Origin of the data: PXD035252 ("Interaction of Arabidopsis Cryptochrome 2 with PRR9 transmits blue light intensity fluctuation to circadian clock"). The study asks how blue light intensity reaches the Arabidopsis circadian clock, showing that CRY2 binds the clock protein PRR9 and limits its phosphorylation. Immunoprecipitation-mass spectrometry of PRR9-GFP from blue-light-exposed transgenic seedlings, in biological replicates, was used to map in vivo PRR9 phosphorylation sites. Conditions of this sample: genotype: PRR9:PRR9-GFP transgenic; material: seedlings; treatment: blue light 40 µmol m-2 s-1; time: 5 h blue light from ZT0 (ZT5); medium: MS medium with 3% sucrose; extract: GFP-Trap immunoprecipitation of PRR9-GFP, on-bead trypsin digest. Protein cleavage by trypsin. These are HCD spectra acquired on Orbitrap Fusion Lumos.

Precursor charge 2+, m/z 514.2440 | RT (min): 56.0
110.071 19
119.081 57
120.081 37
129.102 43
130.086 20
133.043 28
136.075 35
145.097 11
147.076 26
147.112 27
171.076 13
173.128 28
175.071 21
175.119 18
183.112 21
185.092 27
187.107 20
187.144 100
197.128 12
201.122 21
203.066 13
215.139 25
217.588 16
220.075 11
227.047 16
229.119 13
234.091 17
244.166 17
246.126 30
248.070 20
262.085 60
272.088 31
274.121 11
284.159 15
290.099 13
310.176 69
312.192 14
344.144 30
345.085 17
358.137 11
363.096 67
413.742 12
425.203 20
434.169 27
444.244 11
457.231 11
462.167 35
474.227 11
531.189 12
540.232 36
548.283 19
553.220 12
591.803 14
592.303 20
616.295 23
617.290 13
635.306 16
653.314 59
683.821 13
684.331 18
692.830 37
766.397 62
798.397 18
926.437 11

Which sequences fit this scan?
TC[Carbamidomethyl]ILDDYK
Probability: 99%

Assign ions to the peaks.
- 129.102: y1-18
- 130.086: y1-17
- 133.043: immonium C(cam)
- 136.075: immonium Y
- 147.112: y1
- 234.091: a2
- 262.085: b2
- 310.176: y2
- 344.144: internal LDD
- 425.203: y3
- 457.231: internal ILDD
- 540.232: y4
- 635.306: y5-18
- 653.314: y5
- 766.397: y6

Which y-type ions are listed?
y1, y2, y3, y4, y5 and y6.

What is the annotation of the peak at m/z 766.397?
The ion y6 accounts for m/z 766.397: the last 6 residues (ILDDYK), charge 1+.

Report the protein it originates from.
YTH domain-containing protein ECT1 (ECT1, Q3MK94), residues 389 to 396; it is shared, with other genes numbering 3.